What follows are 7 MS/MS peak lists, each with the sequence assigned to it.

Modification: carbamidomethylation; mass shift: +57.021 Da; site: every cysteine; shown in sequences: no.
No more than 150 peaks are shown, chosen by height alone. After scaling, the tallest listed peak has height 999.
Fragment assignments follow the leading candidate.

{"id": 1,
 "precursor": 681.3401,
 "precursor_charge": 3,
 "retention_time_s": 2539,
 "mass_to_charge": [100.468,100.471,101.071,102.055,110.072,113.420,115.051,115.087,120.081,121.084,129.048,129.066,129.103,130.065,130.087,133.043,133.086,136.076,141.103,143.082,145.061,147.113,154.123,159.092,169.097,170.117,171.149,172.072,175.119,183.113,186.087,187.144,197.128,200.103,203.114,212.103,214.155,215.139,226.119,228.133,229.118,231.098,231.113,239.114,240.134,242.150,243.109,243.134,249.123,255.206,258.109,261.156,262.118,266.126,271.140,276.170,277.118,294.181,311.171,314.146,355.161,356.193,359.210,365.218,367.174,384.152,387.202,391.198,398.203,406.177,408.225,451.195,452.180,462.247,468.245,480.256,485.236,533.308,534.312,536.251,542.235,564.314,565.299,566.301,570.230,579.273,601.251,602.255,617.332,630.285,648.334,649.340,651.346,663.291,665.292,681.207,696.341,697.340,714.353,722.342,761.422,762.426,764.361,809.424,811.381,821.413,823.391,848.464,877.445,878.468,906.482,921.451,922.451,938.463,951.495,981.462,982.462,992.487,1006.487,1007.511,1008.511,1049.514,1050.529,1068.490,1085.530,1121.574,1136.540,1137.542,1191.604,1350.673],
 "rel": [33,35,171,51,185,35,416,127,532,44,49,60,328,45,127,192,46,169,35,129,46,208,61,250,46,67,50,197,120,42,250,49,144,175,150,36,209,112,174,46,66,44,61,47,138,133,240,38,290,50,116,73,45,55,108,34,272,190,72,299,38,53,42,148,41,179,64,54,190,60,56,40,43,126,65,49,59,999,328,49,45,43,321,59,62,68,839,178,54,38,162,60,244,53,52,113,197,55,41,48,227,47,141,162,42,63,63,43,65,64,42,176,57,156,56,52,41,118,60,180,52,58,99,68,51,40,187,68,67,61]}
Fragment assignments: 101.071 imm Q, 110.072 imm H, 115.051 b1, 120.081 imm F, 121.084 imm F 13C, 129.103 y1-H2O, 130.087 y1-NH3, 133.043 imm C(cam), 147.113 y1, 183.113 y3 2+, 186.087 b2, 240.134 internal PAA, 242.150 internal IGA, 266.126 internal GAH, 276.170 y2-H2O, 294.181 y2, 314.146 b3, 355.161 internal DPAA, 365.218 y3, 367.174 internal GAHT, 387.202 internal PAAF, 533.308 y5, 534.312 y5 13C, 648.334 y6, 649.340 y6 13C, 761.422 y7, 762.426 y7 13C, 906.482 b9, 921.451 y8, 922.451 y8 13C, 992.487 y9, 1049.514 y10, 1050.529 b11, 1121.574 b12, 1136.540 y11, 1137.542 y11 13C, 1350.673 y13
Putative peptide: (+43.01)-AAQIGAHTLSGACLDPAAFK
How sure: 90%
Chemical formula: C88H140N26O28S
Matched intensity: 41%
Species: Mus musculus

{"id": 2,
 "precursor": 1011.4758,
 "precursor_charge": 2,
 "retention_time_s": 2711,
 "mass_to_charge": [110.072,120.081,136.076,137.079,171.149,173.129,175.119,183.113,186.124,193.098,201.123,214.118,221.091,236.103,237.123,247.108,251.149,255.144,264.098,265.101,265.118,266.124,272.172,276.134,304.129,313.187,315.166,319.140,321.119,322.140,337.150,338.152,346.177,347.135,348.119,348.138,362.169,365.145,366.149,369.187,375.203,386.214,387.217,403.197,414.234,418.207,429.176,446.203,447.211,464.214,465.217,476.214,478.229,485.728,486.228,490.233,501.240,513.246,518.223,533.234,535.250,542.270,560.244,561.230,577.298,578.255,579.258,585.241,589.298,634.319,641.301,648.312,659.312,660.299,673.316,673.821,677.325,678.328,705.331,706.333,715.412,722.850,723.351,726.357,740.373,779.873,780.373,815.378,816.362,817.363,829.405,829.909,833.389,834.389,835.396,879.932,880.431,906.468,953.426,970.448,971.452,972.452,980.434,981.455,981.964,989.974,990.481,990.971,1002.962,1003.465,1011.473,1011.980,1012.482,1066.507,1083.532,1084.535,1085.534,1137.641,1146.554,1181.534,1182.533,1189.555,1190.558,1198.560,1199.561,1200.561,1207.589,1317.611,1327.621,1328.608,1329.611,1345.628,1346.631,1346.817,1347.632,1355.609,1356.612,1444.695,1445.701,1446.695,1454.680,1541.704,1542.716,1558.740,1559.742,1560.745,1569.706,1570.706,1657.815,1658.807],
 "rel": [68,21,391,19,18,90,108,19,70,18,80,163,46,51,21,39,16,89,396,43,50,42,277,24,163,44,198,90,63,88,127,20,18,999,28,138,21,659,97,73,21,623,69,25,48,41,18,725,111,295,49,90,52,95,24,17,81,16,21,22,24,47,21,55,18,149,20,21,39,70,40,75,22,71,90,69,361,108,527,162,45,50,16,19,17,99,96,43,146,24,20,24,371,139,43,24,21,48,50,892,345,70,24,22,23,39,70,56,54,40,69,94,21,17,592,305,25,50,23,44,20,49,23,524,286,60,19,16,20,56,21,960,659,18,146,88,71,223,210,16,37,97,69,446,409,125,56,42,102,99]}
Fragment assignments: 110.072 imm H, 120.081 imm F, 136.076 imm Y, 137.079 imm Y 13C, 173.129 internal TV-CO, 175.119 y1, 183.113 internal TV-H2O, 186.124 internal VN-CO, 201.123 internal TV, 214.118 internal VN, 236.103 a2, 237.123 internal YT-CO, 247.108 internal YT-H2O, 251.149 internal IH, 255.144 y2-NH3, 264.098 b2, 265.101 b2 13C, 265.118 internal YT, 266.124 internal HQ, 272.172 y2, 313.187 internal VNV, 315.166 internal TVN, 337.150 a3, 338.152 a3 13C, 347.135 b3-H2O, 348.138 b3-H2O 13C, 362.169 internal VFD, 365.145 b3, 366.149 b3 13C, 369.187 y3-NH3, 386.214 y3, 387.217 y3 13C, 414.234 internal TVNV, 446.203 b4-H2O, 447.211 b4-H2O 13C, 464.214 b4, 465.217 b4 13C, 476.214 internal NVFD, 478.229 internal YTVN, 485.728 y8 2+, 486.228 y8 2+ 13C, 501.240 y4, 513.246 internal FDIH, 542.270 y9 2+, 560.244 b5-H2O, 561.230 b5-NH3, 578.255 b5, 579.258 b5 13C, 648.312 y5, 659.312 b11 2+, 660.299 b6-NH3, 673.316 y11 2+, 673.821 y11 2+ 13C, 677.325 b6, 678.328 b6 13C, 705.331 y6, 706.333 y6 13C, 722.850 y12 2+, 723.351 y12 2+ 13C, 779.873 y13 2+, 780.373 y13 2+ 13C, 815.378 y7-H2O, 816.362 y7-NH3, 817.363 y7-NH3 13C, 829.405 y14 2+, 829.909 y14 2+ 13C, 833.389 y7, 834.389 y7 13C, 835.396 y7 13C2, 879.932 y15 2+, 880.431 y15 2+ 13C, 953.426 y8-NH3, 970.448 y8, 971.452 y8 13C, 972.452 y8 13C2, 1002.962 prec-NH3 2+, 1003.465 prec-NH3 2+ 13C, 1011.473 prec 2+, 1011.980 prec 2+ 13C, 1012.482 prec 2+ 13C2, 1066.507 y9-NH3, 1083.532 y9, 1084.535 y9 13C, 1085.534 y9 13C2, 1181.534 y10-NH3, 1182.533 y10-NH3 13C, 1189.555 b10, 1190.558 b10 13C, 1198.560 y10, 1199.561 y10 13C, 1200.561 y10 13C2, 1317.611 b11, 1327.621 y11-H2O, 1328.608 y11-NH3, 1329.611 y11-NH3 13C, 1345.628 y11, 1346.631 y11 13C, 1347.632 y11 13C2, 1444.695 y12, 1445.701 y12 13C, 1446.695 y12 13C2, 1541.704 y13-NH3, 1542.716 y13-NH3 13C, 1558.740 y13, 1559.742 y13 13C, 1560.745 y13 13C2, 1657.815 y14, 1658.807 y14 13C
Putative peptide: (+43.01)-GYTVNVFDIHQGFDNPR
How sure: 90%
Chemical formula: C90H128N26O28
Matched intensity: 91%
Species: Mus musculus

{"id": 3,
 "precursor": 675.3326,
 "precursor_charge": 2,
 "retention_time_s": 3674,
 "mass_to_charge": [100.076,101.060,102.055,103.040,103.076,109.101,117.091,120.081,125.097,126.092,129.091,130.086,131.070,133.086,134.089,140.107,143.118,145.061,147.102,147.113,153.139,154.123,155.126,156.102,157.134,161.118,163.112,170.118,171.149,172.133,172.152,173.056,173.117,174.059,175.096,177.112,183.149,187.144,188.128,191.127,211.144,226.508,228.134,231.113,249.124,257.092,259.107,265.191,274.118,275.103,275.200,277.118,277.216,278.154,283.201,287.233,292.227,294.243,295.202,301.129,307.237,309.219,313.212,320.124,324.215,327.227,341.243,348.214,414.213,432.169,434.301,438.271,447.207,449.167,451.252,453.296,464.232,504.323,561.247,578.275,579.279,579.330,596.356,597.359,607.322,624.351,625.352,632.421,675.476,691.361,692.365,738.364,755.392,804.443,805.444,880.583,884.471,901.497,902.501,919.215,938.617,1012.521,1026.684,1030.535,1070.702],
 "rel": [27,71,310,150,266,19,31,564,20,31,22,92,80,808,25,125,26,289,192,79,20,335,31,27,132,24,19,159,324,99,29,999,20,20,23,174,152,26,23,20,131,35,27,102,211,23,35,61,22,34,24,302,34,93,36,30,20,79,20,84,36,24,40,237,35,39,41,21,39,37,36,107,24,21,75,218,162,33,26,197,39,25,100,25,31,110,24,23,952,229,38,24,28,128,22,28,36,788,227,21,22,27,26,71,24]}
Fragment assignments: 102.055 imm E, 120.081 imm F, 130.086 y1-NH3, 145.061 a1, 147.113 y1, 173.056 b1, 174.059 b1 13C, 278.154 y2, 320.124 b2, 414.213 internal LNW, 432.169 internal NWM, 438.271 internal PLLN, 447.207 y3-NH3, 449.167 b3, 451.252 y7 2+, 464.232 y3, 561.247 y4-NH3, 578.275 y4, 579.279 y4 13C, 624.351 internal PLLNW, 625.352 internal PLLNW 13C, 691.361 y5, 692.365 y5 13C, 755.392 internal PLLNWM, 804.443 y6, 805.444 y6 13C, 884.471 y7-NH3, 901.497 y7, 902.501 y7 13C, 1012.521 y8-H2O, 1030.535 y8
Putative peptide: (+43.01)-EFEPLLNWMK
How sure: 90%
Chemical formula: C63H92N14O17S
Matched intensity: 44%
Species: Mus musculus

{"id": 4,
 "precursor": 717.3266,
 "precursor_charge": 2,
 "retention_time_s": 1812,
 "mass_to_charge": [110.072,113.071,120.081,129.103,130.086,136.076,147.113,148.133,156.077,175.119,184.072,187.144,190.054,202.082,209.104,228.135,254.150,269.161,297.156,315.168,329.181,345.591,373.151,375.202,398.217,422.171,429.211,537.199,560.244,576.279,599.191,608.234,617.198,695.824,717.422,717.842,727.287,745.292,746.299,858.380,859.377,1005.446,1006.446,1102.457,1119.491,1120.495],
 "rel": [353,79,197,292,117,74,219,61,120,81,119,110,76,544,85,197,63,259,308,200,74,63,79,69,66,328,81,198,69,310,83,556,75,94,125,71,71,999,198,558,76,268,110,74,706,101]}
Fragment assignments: 110.072 imm H, 120.081 imm F, 129.103 y1-H2O, 130.086 y1-NH3, 147.113 y1, 184.072 b2-H2O, 202.082 b2, 209.104 internal HA, 228.135 internal IN, 297.156 b3-H2O, 315.168 b3, 329.181 internal TIN, 373.151 y6 2+, 375.202 internal INF, 398.217 internal FLH, 422.171 y3, 429.211 b4, 537.199 y4, 560.244 y9 2+, 576.279 b5, 608.234 y5, 727.287 y6-H2O, 745.292 y6, 746.299 y6 13C, 858.380 y7, 859.377 y7 13C, 1005.446 y8, 1006.446 y8 13C, 1102.457 y9-NH3, 1119.491 y9, 1120.495 y9 13C
Putative peptide: (+43.01)-GTINFLHADCDK
How sure: 90%
Chemical formula: C60H92N18O21S
Matched intensity: 84%
Species: Mus musculus

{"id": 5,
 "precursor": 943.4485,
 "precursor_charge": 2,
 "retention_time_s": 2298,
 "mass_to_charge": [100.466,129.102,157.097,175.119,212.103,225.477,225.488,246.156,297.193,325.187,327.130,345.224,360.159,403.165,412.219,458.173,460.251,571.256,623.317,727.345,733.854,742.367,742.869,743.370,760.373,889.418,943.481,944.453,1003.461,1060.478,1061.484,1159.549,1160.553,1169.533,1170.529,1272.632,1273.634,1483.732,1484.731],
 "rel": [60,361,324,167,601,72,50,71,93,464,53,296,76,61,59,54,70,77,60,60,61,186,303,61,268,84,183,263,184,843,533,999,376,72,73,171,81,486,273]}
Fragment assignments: 129.102 a1, 157.097 b1, 175.119 y1, 212.103 internal PN, 246.156 y2, 325.187 internal PNI, 327.130 internal DPN, 345.224 y3, 403.165 b3, 458.173 internal MDPN, 460.251 y4, 623.317 y5, 727.345 b6, 733.854 y13-NH3 2+, 742.367 y13 2+, 742.869 y13 2+ 13C, 743.370 y13 2+ 13C2, 760.373 y6, 889.418 y7, 1003.461 y8, 1060.478 y9, 1061.484 y9 13C, 1159.549 y10, 1160.553 y10 13C, 1272.632 y11, 1273.634 y11 13C, 1483.732 y13, 1484.731 y13 13C
Putative peptide: (+43.01)-IMDPNIVGNEHYDVAR
How sure: 90%
Chemical formula: C80H124N24O27S
Matched intensity: 87%
Species: Mus musculus

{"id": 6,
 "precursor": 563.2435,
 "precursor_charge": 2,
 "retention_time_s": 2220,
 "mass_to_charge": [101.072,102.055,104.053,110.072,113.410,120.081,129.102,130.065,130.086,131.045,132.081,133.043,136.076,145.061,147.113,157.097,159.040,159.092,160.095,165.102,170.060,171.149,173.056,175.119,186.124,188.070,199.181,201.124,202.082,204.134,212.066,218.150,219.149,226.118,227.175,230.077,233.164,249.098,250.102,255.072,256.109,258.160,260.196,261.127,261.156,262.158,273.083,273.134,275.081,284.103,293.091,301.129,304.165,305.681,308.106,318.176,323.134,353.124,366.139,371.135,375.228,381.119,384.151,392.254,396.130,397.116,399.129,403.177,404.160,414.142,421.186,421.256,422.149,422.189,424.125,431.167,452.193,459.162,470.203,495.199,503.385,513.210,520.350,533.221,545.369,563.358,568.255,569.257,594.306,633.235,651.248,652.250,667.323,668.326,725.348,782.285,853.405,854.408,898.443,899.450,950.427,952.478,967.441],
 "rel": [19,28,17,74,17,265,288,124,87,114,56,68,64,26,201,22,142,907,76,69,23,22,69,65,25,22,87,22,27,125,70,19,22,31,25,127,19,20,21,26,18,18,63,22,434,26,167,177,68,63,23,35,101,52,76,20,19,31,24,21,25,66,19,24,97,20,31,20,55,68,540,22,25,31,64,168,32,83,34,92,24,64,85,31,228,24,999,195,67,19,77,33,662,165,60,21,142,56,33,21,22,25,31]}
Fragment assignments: 120.081 imm F, 129.102 y1-H2O, 130.086 y1-NH3, 131.045 a1, 133.043 imm C(cam), 147.113 y1, 159.040 b1, 159.092 imm W, 160.095 imm W 13C, 186.124 y2-H2O, 204.134 y2, 255.072 b2-H2O, 261.156 y3, 262.158 y3 13C, 273.083 b2, 273.134 internal NW-CO, 275.081 internal CGG, 301.129 internal NW, 308.106 internal FC, 403.177 y4-H2O, 404.160 y4-NH3, 421.186 y4, 422.149 internal FCGG, 422.189 y4 13C, 431.167 a3, 459.162 b3, 568.255 y5, 569.257 y5 13C, 667.323 y6, 668.326 y6 13C, 853.405 y7, 854.408 y7 13C, 950.427 y8-NH3, 967.441 y8
Putative peptide: (+43.01)-DNWVFCGGK
How sure: 90%
Chemical formula: C49H68N14O15S
Matched intensity: 68%
Species: Mus musculus

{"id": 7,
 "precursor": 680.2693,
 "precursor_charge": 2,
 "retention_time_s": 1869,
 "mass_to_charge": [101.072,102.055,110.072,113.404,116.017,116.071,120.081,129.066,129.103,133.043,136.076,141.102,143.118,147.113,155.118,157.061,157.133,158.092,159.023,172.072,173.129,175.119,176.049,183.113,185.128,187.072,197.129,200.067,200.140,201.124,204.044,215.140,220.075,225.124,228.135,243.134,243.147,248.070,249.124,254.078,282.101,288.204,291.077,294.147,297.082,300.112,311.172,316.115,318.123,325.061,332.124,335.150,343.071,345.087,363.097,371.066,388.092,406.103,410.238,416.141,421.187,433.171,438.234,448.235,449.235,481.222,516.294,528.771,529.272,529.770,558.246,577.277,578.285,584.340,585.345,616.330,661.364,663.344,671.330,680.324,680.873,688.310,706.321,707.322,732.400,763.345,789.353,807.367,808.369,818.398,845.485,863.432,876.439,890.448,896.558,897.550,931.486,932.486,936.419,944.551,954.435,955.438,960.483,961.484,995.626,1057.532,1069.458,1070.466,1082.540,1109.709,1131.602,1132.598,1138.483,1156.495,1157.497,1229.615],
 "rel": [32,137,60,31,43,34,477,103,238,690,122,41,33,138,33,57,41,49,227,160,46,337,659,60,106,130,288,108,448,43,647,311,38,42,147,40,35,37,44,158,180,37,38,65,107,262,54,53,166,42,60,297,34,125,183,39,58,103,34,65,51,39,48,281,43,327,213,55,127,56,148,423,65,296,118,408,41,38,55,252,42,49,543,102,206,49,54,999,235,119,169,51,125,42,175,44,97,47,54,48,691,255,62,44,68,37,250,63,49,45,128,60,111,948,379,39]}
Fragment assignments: 102.055 imm E, 120.081 imm F, 133.043 imm C(cam), 158.092 y1-NH3, 175.119 y1, 176.049 a1, 204.044 b1, 215.140 internal EI-CO, 225.124 internal EI-H2O, 243.134 internal EI, 249.124 internal FT, 291.077 b2, 318.123 y2-NH3, 335.150 y2, 388.092 b3-H2O, 406.103 b3, 448.235 y3, 449.235 y3 13C, 577.277 y4, 578.285 y4 13C, 688.310 y5-H2O, 706.321 y5, 707.322 y5 13C, 789.353 y6-H2O, 807.367 y6, 808.369 y6 13C, 936.419 y7-H2O, 954.435 y7, 955.438 y7 13C, 1069.458 y8, 1070.466 y8 13C, 1138.483 y9-H2O, 1156.495 y9, 1157.497 y9 13C
Putative peptide: (+43.01)-CSDFTEEICR
How sure: 90%
Chemical formula: C53H82N16O22S2
Matched intensity: 53%
Species: Mus musculus

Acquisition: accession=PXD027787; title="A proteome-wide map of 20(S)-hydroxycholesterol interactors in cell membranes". The material is from Mus musculus. A biotinylated, photoreactive chemoproteomics probe mimicking the osteogenic oxysterol 20(S)-hydroxycholesterol was used to map its protein interactors in membranes of living mouse fibroblasts. Probe pulldowns with competition by 20(S)-hydroxycholesterol and related sterols were quantified by TMT multiplexing or label-free analysis. Biotinylated probe pulldowns from NIH3T3 cell lysates; on-bead reduction, alkylation and trypsin digestion; C18 stage-tip desalting; TMT6/TMT10 labelling or label-free; Orbitrap Eclipse with real-time search and Q Exactive HF. Conditions of this sample: strain: NIH3T3; material: cell lysate; extract: biotinylated 20(S)-hydroxycholesterol probe pulldown. Protease: trypsin. Frag. method: HCD.